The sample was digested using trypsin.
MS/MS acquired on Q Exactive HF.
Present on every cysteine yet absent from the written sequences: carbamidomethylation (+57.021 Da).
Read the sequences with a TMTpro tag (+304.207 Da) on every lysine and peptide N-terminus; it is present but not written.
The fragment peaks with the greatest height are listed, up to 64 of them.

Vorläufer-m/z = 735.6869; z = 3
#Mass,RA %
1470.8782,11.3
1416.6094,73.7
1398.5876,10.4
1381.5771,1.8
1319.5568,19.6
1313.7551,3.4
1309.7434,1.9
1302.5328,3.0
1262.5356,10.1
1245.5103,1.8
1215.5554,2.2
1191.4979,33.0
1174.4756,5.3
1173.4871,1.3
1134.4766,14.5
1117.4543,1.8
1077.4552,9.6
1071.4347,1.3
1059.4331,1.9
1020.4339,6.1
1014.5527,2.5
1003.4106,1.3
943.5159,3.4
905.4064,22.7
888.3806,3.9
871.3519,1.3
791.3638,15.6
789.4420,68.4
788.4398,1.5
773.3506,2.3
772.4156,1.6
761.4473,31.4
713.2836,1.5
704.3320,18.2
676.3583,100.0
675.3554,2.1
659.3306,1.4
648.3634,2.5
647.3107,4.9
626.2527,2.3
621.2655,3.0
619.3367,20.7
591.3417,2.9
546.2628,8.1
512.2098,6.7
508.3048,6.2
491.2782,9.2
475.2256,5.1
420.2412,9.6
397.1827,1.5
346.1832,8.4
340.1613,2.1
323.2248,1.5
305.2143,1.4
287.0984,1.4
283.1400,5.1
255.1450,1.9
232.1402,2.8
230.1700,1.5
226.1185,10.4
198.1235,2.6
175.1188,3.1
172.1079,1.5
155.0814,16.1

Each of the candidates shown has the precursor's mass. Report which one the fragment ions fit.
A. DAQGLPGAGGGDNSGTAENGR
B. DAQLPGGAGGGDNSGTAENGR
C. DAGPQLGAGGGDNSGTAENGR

A: DAQGLPGAGGGDNSGTAENGR. b and y ion matches: 23 for A, 20 for B and 19 for C.

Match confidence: 99%
Peaks accounted for: b4 at 676.3583; y16 at 1416.6094; b5 at 789.4420; y13 at 1191.4979; a5 at 761.4473; y9 at 905.4064; b3 at 619.3367; y15 at 1319.5568; y7 at 704.3320; internal-PG at 155.0814; y8 at 791.3638; y12 at 1134.4766; internal-PGA at 226.1185; y16-H2O at 1398.5876; y14 at 1262.5356; y11 at 1077.4552; b1 at 420.2412; b2 at 491.2782; y3 at 346.1832; y5 at 546.2628; y10 at 1020.4339; y13-NH3 at 1174.4756; internal-PGAG at 283.1400; y4 at 475.2256; y6 at 647.3107; y9-NH3 at 888.3806; b7 at 943.5159; y1 at 175.1188; y15-NH3 at 1302.5328; a3 at 591.3417; y2 at 232.1402; b8 at 1014.5527; a4 at 648.3634; y8-H2O at 773.3506; internal-PGAGG at 340.1613; y14-NH3 at 1245.5103; y12-NH3 at 1117.4543; b5-NH3 at 772.4156; internal-PGAGGG at 397.1827; whole tag at 305.2143; internal-GDN at 287.0984; b4-NH3 at 659.3306; y10-NH3 at 1003.4106; y13-H2O at 1173.4871